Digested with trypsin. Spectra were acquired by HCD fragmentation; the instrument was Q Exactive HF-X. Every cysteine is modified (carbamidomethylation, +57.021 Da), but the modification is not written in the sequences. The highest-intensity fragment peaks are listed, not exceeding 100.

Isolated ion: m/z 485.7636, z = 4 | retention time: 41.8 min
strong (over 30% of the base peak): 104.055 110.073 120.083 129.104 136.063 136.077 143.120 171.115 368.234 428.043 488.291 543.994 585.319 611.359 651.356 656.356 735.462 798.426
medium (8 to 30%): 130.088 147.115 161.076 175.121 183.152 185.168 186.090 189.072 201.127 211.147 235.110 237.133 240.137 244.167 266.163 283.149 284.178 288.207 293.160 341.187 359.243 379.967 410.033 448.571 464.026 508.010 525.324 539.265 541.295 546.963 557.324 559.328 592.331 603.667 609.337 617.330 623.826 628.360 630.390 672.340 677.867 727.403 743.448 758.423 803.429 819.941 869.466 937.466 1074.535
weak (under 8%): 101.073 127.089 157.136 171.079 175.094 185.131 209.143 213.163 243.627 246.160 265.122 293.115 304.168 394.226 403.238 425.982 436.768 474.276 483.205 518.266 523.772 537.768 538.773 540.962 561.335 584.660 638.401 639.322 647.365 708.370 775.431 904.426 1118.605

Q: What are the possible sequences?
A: MGIGQVHVMDHPLIQHK
Confidence: confident, 99%

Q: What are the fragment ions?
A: y1 at 147.115, y2 at 284.178, y4 at 525.324, y6 at 735.462, y6(2+) at 368.234, y7(2+) at 436.768, y10(2+) at 609.337, y11(2+) at 677.867, y12(2+) at 727.403, y14(2+) at 819.941, y14(3+) at 546.963, y15(3+) at 584.660, y16(3+) at 603.667, b2 at 189.072, y1-H2O at 129.104, y1-NH3 at 130.088, y3-H2O at 394.226, a2 at 161.076, Q immonium at 101.073, M immonium at 104.055, H immonium at 110.073

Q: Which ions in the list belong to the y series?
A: y1, y2, y4, y6, y7, y10, y11, y12, y14, y15 and y16.